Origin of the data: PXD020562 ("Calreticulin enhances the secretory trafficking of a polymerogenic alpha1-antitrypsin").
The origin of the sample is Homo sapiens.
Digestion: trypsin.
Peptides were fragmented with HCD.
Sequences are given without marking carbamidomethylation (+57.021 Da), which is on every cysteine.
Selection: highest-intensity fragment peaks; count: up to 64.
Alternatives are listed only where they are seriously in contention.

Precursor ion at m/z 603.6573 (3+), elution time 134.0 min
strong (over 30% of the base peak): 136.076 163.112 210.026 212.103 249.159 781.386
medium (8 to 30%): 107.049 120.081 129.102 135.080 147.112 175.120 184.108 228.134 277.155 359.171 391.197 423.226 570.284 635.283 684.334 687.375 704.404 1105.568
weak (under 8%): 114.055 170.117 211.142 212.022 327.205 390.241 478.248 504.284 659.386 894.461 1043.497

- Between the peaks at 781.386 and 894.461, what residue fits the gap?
  The match is leucine or isoleucine (L/I): gap 113.075, residue mass 113.084.

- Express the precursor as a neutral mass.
  That works out to 1807.950 Da: (m/z − 1.00728) × 3.

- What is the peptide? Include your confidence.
  YILNVTPNLPNFFEK
Match confidence: very strong, 99%
Lower-ranked matches: n/a

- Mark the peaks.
  - Imm-F, 120.081
- y_1-H2O, 129.102
- Imm-Y, 136.076
- y_1, 147.112
- PN-CO internal, 184.108
- LP internal, 211.142
- PN internal, 212.103
- LN internal, 228.134
- a_2, 249.159
- b_2, 277.155
- LNV internal, 327.205
- PNF internal, 359.171
- b_3, 390.241
- y_6++, 391.197
- y_3, 423.226
- b_4, 504.284
- y_4, 570.284
- PNFFE internal, 635.283
- y_5, 684.334
- b_6-NH3, 687.375
- b_6, 704.404
- y_6, 781.386
- y_7, 894.461
- y_9, 1105.568